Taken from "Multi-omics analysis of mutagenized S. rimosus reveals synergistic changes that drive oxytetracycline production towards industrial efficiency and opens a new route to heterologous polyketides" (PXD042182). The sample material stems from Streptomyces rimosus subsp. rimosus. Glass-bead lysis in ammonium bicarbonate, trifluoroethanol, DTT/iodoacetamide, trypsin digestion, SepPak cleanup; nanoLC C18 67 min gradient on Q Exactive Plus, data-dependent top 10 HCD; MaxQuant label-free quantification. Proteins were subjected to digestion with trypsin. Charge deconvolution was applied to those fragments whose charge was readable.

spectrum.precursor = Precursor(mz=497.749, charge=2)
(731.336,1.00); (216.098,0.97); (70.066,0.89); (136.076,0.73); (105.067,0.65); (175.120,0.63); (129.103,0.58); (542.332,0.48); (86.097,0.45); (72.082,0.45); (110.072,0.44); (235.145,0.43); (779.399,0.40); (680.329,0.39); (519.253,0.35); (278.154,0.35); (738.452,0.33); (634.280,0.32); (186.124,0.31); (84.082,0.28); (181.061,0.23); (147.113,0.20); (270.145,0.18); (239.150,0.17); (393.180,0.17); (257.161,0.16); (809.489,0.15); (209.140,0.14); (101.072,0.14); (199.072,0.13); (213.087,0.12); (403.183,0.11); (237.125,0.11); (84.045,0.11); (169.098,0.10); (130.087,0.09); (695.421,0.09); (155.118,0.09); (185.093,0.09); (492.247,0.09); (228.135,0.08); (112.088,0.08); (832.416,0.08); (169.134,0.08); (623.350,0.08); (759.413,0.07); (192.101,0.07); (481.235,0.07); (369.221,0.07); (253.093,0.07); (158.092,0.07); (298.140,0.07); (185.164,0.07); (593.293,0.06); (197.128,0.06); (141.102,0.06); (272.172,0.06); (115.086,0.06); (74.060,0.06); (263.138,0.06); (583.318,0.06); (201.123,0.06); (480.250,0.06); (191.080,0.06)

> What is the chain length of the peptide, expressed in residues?
It contains 9 residues.

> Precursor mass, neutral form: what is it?
It comes to 993.483 Da, via (m/z − 1.00728) × 2.

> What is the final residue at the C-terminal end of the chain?
Lysine (K)

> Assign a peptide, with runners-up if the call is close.
SQVSTVDMK [0.99]

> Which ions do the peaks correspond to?
- b2, 216.098
- y1-H2O, 129.103
- Imm-V, 72.082
- y7, 779.399
- y6, 680.329
- y2, 278.154
- Imm-K-NH3, 84.082
- y1, 147.113
- y3, 393.180
- Imm-Q, 101.072
- b2-NH3, 199.072
- internal STVD, 403.183
- Imm-Q-NH3, 84.045
- y1-NH3, 130.087
- y4, 492.247
- b3-NH3, 298.140
- y5, 593.293
- Imm-T, 74.060